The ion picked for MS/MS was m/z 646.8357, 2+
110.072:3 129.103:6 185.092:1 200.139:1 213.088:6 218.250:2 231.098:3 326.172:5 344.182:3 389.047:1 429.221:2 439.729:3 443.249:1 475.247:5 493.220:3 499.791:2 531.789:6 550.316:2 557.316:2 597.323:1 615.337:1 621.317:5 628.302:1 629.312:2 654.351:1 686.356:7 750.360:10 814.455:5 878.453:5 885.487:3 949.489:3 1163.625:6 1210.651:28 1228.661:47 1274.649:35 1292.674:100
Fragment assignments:
b2-H2O 213.088
b2 231.098
b3-H2O 326.172
b3 344.182
y4-CH4SO 429.221
y7 2+ 439.729
y8-CH4SO 2+ 443.249
y8 2+ 475.247
y4 493.220
y9-CH4SO 2+ 499.791
y9 2+ 531.789
y5-CH4SO 557.316
y5 621.317
b6-H2O 654.351
y6-CH4SO 686.356
y6 750.360
y7-CH4SO 814.455
y7 878.453
y8-CH4SO 885.487
y8 949.489
y10 1163.625
Best hit: ETLAKEKGM[+15.9949]NR (0.99)
Formula: C52H93N17O19S
From protein: Serine/threonine-protein kinase mTOR (MTOR, P42345)
Position in protein: 247-257
Species: Homo sapiens
Order not fixed by the main ion series: G8-R11

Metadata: Biological source: Homo sapiens. Conditions of this sample: extract: MHC class I immunoprecipitated peptides. No digest: the peptides were measured without adding a protease. The instrument in this experiment was orbitrap.